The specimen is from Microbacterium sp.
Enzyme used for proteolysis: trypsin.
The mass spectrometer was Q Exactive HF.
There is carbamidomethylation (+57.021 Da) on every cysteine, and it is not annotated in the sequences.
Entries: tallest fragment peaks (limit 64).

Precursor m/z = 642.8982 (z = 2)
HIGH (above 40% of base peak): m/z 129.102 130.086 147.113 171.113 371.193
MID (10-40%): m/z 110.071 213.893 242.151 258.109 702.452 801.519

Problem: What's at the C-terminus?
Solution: Lysine, written K.

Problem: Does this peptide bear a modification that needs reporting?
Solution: Negative.

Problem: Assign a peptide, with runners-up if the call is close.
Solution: IGAELVKEVAKK 99%

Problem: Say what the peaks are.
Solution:
- y1, 147.113
- y6, 702.452
- y7, 801.519
- b2, 171.113
- b3, 242.151
- b4, 371.193
- y1-H2O, 129.102
- y1-NH3, 130.086
- internal GAE, 258.109

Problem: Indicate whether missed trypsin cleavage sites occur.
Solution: Yes; the enzyme missed 2, after K7 and K11.

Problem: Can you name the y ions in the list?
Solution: y1, y6 and y7.